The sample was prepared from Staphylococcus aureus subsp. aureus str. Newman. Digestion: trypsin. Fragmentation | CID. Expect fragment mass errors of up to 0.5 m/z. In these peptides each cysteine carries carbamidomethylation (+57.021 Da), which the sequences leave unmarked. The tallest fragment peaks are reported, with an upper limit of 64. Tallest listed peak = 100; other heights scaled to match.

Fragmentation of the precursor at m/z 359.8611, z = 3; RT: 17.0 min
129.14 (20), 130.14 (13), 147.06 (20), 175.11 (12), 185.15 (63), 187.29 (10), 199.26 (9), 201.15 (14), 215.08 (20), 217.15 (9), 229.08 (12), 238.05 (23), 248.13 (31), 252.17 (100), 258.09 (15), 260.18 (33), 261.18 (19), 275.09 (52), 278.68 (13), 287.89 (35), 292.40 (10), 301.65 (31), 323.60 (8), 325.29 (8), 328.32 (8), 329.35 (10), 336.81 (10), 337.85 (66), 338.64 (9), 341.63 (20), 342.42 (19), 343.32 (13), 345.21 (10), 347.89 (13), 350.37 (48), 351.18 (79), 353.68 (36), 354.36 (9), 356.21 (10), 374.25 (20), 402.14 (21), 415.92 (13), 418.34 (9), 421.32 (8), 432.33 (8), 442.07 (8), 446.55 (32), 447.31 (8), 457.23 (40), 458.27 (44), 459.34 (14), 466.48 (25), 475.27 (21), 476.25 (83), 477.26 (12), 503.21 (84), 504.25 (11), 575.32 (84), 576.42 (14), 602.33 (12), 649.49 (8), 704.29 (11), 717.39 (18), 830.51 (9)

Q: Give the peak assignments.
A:
| m/z | ion |
|---|---|
| 147.06 | y1 |
| 248.13 | y2 |
| 476.25 | y4 |
| 575.32 | y5 |
| 704.29 | y6 |
| 402.14 | y7(2+) |
| 275.09 | b2 |
| 374.25 | b3 |
| 503.21 | b4 |
| 252.17 | b4(2+) |
| 602.33 | b5 |
| 301.65 | b5(2+) |
| 717.39 | b6 |
| 415.92 | b7(2+) |
| 466.48 | b8(2+) |
| 350.37 | b6-H2O(2+) |
| 457.23 | b8-H2O(2+) |
| 477.26 | y4+i |
| 504.25 | b4+i |
| 576.42 | y5+i |

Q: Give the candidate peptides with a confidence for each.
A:
- HHVEVDITK	near certain, 99%